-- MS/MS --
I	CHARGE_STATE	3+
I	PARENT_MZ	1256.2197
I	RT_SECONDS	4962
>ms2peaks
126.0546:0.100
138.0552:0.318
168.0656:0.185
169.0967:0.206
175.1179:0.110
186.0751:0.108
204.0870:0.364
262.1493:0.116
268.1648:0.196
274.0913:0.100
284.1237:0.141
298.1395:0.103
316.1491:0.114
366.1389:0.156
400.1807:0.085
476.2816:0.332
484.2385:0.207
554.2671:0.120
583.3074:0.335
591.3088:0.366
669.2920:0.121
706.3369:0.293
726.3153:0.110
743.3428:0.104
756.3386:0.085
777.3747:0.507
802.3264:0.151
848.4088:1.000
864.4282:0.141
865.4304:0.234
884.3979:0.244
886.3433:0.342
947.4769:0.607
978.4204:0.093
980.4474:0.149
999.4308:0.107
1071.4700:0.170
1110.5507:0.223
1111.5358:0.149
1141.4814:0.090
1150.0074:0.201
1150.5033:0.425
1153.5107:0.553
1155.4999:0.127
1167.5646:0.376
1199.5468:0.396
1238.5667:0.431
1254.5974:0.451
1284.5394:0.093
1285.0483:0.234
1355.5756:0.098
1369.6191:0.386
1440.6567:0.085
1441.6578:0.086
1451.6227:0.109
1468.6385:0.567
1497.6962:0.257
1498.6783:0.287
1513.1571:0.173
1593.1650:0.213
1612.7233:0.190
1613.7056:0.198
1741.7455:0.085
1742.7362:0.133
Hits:
1) LSDPAVC[+57.0215]GDRQPGDPSNTSAEDGADSGYVAADDTLSR | secure
Mods: carbamidomethylation on C7
Formula: C151H236N46O65S
Precursor mass error: +2.0 ppm
Matched intensity: 65%
Bond coverage: 23 of 36
Species: Mus musculus
Precursor neutral mass: 3765.637 Da
Ion assignments: 169.0967 (int PA), 175.1179 (y1), 262.1493 (y2), 268.1648 (int PAV), 284.1237 (int DPA), 298.1395 (b3-H2O), 316.1491 (b3), 400.1807 (int PSNT), 476.2816 (y4), 484.2385 (b5), 583.3074 (b6), 591.3088 (y5), 706.3369 (y6), 726.3153 (b14-NH3(2+)), 743.3428 (b7), 777.3747 (y7), 848.4088 (y8), 947.4769 (y9), 1071.4700 (b10), 1110.5507 (y10), 1141.4814 (y23-NH3(2+)), 1150.0074 (y23(2+)), 1150.5033 (y23(2+) isotope), 1155.4999 (b23-NH3(2+)), 1167.5646 (y11), 1199.5468 (b11), 1254.5974 (y12), 1284.5394 (y26(2+)), 1285.0483 (y26(2+) isotope), 1369.6191 (y13), 1440.6567 (y14), 1441.6578 (y14 isotope), 1451.6227 (b14-NH3), 1468.6385 (b14), 1497.6962 (y15), 1612.7233 (y16), 1741.7455 (y17), 1742.7362 (y17 isotope)

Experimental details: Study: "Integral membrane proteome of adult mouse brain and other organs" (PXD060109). Source organism: Mus musculus. Sample conditions: genotype: wild type; material: forebrain; extract: integral membrane fraction (carbonate-extracted); time: adult. The proteins underwent trypsin digestion.